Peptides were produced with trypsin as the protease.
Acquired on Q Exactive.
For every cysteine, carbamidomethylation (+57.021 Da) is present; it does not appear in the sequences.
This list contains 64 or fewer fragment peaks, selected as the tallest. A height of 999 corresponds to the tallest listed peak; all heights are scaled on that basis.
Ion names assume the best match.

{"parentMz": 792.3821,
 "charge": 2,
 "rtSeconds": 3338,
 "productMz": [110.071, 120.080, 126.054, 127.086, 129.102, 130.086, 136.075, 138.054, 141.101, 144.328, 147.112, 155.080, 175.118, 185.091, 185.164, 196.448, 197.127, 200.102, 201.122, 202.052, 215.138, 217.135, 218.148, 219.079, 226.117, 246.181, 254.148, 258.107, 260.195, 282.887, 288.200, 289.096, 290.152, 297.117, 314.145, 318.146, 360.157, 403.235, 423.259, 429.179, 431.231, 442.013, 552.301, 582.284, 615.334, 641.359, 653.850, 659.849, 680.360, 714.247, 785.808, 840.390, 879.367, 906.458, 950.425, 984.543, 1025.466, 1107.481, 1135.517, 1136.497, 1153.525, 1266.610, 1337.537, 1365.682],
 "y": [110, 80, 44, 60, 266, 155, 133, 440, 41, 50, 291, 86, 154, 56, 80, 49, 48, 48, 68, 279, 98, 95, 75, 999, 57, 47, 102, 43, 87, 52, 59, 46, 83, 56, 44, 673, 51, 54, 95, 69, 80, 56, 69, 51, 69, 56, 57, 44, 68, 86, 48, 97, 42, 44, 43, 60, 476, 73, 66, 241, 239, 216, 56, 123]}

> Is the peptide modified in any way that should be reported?
Yes, it bears oxidation on M2.

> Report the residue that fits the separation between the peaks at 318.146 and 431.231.
Peak-to-peak difference 113.085; matches leucine or isoleucine (L/I), residue mass 113.084.

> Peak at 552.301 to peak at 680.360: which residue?
The spacing of 128.059 matches glutamine (Q), whose residue mass is 128.059.

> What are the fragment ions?
147.11: y1+, 260.20: y2+, 423.26: y3+, 552.30: y4+, 680.36: y5+, 840.39: y6+, 1025.47: y8+, 1153.53: y9+, 1266.61: y10+, 1365.68: y11+, 219.08: b2+, 318.15: b3+, 431.23: b4+, 129.10: y1-H2O+, 130.09: y1-NH3+, 1135.52: y9-H2O+, 1136.50: y9-NH3+, 155.08: b2-CH4SO+, 254.15: b3-CH4SO+, 290.15: a3+, 403.24: a4+, 258.11: int QE, 289.10: int QC, 314.15: int QGQ, 136.08: Imm-Y

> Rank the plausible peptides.
* AM(+15.99)VLQGQCQEYLK (near certain)